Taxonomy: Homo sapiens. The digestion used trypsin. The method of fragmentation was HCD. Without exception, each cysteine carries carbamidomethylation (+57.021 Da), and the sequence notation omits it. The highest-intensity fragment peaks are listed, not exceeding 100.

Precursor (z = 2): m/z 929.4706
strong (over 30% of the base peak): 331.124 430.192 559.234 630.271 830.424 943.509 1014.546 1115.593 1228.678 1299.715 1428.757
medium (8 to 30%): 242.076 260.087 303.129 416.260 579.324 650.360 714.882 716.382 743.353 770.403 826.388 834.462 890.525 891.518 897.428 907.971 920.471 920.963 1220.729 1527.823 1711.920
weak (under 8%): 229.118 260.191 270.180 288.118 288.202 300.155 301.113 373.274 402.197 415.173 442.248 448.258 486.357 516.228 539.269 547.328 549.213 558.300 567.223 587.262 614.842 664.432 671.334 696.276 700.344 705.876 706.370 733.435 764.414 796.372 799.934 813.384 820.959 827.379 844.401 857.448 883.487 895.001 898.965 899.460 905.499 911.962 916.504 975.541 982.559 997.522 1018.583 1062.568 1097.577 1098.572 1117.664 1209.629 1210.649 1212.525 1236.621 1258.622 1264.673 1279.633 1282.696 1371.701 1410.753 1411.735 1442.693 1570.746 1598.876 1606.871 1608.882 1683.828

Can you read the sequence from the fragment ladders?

The precursor appears at m/z 929.4706 with charge 2+; its neutral mass is 1856.927 Da.

y ions, from the C-terminus, starting at water plus a proton (19.018):
y2 288.202: +269.184 = a mass that would fit L/I + R
y3 416.260: +128.058 = Q
y4 579.324: +163.064 = Y
y5 716.382: +137.058 = H
y6 830.424: +114.042 = N
y7 943.509: +113.085 = L/I
y8 1014.546: +71.037 = A
y9 1115.593: +101.047 = T
y10 1228.678: +113.085 = L/I
y11 1299.715: +71.037 = A
y12 1428.757: +129.042 = E
y13 1527.823: +99.066 = V
MH+ exceeds the last y ion by 330.11, corresponding to a gap, left open

b ladder from the N-terminus, baseline proton = 1.007:
b2 260.087: +259.080 = a mass that would fit C(+57.02) + V, or M + Q
b3 331.124: +71.037 = A
b4 430.192: +99.068 = V
b5 559.234: +129.042 = E
b6 630.271: +71.037 = A
b7 743.353: +113.082 = L/I
b8 844.401: +101.048 = T
b ion 1279.633: +435.232 = a gap, left open
b ion 1442.693: +163.060 = Y
b ion 1570.746: +128.053 = Q
b ion 1683.828: +113.082 = L/I
How far from the last b ion to MH+ minus water? 156.10 = R

Reading, N- to C-terminus: [259.080]AVEALTALNHYQLR (unresolved stretches are given as masses). Read L as L or I.

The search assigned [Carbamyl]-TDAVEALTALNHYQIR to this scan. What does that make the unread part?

259.080 Da is [Carbamyl]-TD, whose residues add up to 259.080.
Its calculated mass is 1856.938 Da, and the precursor gives 1856.927.

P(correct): 99%
Identified fragments:
331.124  b3
1115.593  y9
430.192  b4
1428.757  y12
559.234  b5
630.271  b6
1014.546  y8
1228.678  y10
1299.715  y11
943.509  y7
830.424  y6
920.963  precursor-NH3(2+)
716.382  y5
579.324  y4
650.360  y11(2+)
242.076  b2-H2O
714.882  y12(2+)
303.129  a3
260.087  b2
897.428  b9-H2O
920.471  precursor-H2O(2+)
1527.823  y13
743.353  b7
416.260  y3
826.388  b8-H2O
857.448  y15(2+)
799.934  y14(2+)
614.842  y10(2+)
764.414  y13(2+)
1411.735  y12-NH3
558.300  y9(2+)
300.155  int(AVE)
288.202  y2
1098.572  y9-NH3
844.401  b8
1410.753  y12-H2O
402.197  a4
1683.828  b15
706.370  y12-NH3(2+)
229.118  int(VE)
705.876  y12-H2O(2+)
1279.633  b12
997.522  y8-NH3
1097.577  y9-H2O
1282.696  y11-NH3
1442.693  b13
1570.746  b14
415.173  int(NHY)